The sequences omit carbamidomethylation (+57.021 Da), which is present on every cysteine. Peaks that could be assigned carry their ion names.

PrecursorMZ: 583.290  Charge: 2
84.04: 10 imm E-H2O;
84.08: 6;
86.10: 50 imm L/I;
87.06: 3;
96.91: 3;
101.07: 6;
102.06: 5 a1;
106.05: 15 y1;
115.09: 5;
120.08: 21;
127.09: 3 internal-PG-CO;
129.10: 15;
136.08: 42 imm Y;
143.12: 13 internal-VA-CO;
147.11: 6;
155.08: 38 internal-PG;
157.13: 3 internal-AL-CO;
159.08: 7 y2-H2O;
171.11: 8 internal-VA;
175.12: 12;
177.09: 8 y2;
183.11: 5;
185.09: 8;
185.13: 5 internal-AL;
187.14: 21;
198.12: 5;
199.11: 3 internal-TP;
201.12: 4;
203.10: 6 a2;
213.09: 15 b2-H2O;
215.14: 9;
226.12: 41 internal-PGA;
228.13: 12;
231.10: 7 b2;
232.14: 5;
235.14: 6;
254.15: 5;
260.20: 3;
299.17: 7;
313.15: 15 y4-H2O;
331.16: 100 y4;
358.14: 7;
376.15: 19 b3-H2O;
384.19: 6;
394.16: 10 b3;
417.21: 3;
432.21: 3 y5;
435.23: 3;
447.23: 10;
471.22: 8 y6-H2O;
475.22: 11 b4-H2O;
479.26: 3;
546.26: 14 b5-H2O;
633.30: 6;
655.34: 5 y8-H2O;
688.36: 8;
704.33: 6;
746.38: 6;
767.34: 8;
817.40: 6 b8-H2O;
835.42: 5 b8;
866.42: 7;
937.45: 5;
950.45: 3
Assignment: ETYVALGTPGAS, 0.99
Source protein: Phycocyanin subunit beta (NIES30_02960, A0A1U7JBE0)
Position in protein: 115-126
Measured neutral mass: 1164.565 Da
Order not fixed by the main ion series: E1-T2, V4-G7, P9-G10

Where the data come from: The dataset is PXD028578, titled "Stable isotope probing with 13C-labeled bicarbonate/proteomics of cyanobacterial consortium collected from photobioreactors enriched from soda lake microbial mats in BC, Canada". Organism of origin: Phormidium sp. OSCR. Conditions of this sample: material: cell pellet; treatment: 13C-bicarbonate (2% 13C); setting: stirred photobioreactor, 16:8 h light:dark. Digestion: trypsin. Fragmentation by HCD; spectra measured on Q Exactive.